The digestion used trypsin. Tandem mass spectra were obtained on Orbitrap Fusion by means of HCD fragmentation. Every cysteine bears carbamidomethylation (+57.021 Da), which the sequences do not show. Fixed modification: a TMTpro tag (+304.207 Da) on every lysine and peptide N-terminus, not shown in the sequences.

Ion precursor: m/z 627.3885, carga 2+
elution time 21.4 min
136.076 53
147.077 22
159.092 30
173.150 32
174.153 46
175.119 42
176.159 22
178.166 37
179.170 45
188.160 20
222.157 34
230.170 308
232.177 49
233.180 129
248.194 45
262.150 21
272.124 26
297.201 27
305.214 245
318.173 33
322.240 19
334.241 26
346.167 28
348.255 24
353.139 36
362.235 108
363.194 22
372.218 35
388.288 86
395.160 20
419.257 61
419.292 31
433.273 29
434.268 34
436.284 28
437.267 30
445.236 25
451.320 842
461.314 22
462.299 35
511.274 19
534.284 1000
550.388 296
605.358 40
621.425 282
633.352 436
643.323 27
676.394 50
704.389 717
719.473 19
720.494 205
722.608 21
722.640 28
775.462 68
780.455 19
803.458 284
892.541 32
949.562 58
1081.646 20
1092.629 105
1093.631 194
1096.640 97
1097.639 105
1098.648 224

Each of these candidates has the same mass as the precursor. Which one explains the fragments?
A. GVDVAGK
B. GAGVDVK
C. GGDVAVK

GGDVAVK, labeled C. Matched b and y ions per candidate: 4 for A, 7 for B and 11 for C.

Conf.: 99%
Explained peaks: 451.320 [y_1] | 550.388 [y_2] | 621.425 [y_3] | 720.494 [y_4] | 892.541 [y_6] | 362.235 [b_1] | 419.257 [b_2] | 534.284 [b_3] | 633.352 [b_4] | 704.389 [b_5] | 803.458 [b_6] | 334.241 [a_1] | 605.358 [a_4] | 676.394 [a_5] | 775.462 [a_6] | 272.124 [internal GDV] | 305.214 [whole tag]